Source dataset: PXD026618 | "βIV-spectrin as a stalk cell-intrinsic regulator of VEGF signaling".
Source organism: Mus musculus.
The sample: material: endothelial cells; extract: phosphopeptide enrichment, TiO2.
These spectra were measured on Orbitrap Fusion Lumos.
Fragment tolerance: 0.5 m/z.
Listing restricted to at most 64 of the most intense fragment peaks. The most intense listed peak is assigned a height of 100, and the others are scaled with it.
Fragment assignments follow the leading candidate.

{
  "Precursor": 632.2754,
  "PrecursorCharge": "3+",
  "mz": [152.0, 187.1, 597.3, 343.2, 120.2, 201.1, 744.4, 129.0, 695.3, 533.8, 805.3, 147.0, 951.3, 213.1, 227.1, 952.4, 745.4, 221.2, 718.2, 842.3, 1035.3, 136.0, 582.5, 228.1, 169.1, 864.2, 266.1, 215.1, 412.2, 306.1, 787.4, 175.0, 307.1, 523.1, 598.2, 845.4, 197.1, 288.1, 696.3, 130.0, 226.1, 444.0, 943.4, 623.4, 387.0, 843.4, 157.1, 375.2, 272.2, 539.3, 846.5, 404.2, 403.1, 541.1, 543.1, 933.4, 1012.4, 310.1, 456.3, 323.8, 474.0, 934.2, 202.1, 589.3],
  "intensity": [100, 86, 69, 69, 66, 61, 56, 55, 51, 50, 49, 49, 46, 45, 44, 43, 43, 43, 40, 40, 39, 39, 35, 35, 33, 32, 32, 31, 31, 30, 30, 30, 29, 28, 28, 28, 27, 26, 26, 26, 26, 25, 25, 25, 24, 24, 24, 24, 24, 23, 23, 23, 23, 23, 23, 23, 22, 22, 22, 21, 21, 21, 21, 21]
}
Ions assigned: 129.0 y(1)-H2O; 147.0 y(1); 343.2 y(3); 387.0 b(3); 403.1 b(7)++; 412.2 y(4)-H3PO4; 456.3 b(4)-H2O; 589.3 y(10)++; 597.3 y(6)-H3PO4; 598.2 y(6)-H3PO4 isotope; 695.3 y(6); 696.3 y(6) isotope; 718.2 b(6); 744.4 y(7)-H3PO4; 805.3 b(7); 842.3 y(7); 843.4 y(7) isotope; 845.4 y(8)-H3PO4; 943.4 y(8)
Shortlist: {"KEESEDSFTFGQS(+79.97)PVK": "99%"}
Modifications: phosphorylation on S13; Mass error: +0.5 ppm; Cleavages seen: 8 of 15; From protein: S1 RNA-binding domain-containing protein 1 (Srbd1, Q497V5); Residues: 162-177; Residues the ladder does not order: K1-E3, S4-D6, G11-S13, P14-V15